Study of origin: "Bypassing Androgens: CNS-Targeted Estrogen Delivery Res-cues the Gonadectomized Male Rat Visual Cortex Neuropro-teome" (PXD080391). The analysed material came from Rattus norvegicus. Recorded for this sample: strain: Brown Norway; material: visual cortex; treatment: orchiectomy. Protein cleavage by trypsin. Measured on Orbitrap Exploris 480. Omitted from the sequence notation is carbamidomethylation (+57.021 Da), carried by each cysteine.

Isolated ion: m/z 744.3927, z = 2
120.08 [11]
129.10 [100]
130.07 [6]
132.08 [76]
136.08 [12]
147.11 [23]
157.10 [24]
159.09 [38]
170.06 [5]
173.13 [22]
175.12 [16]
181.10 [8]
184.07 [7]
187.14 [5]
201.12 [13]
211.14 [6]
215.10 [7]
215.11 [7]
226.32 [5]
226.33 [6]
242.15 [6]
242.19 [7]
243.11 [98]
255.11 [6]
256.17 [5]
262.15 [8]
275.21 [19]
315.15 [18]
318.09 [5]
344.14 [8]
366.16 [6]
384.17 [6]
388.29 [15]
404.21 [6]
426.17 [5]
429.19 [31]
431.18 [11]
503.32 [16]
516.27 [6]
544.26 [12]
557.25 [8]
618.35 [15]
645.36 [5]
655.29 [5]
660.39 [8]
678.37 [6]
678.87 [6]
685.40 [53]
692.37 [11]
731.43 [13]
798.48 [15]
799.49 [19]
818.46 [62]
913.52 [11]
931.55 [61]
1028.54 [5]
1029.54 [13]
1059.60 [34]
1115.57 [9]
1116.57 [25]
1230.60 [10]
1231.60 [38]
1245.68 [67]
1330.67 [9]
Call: NQWQLSLDDLKK, very high, 99%
Mods: none
Chemical formula: C66H106N18O21
Monoisotopic mass: 1486.7780 Da
Matched intensity: 59%
Backbone bonds with an ion: 10 of 11
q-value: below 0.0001
Protein: 2',3'-cyclic-nucleotide 3'-phosphodiesterase (Cnp, P13233)
Location: 164-175
Neutral mass: 1486.771 Da
Peak annotations: 147.11 -> y1 +K | 275.21 -> y2 +K | 388.29 -> y3 +L | 503.32 -> y4 +D | 618.35 -> y5 +D | 731.43 -> y6 +L | 818.46 -> y7 +S | 931.55 -> y8 +L | 1059.60 -> y9 +Q | 1245.68 -> y10 +W | 243.11 -> b2 +NQ | 429.19 -> b3 +W | 557.25 -> b4 +Q | 129.10 -> y1-H2O | 678.37 -> y11-H2O++ | 678.87 -> y11-NH3++ | 215.11 -> a2 | 173.13 -> internal-LS-CO | 201.12 -> internal-LS | 242.15 -> internal-QL | 242.19 -> internal-LK | 315.15 -> internal-QW | 344.14 -> internal-LDD | 431.18 -> internal-SLDD | 159.09 -> imm. W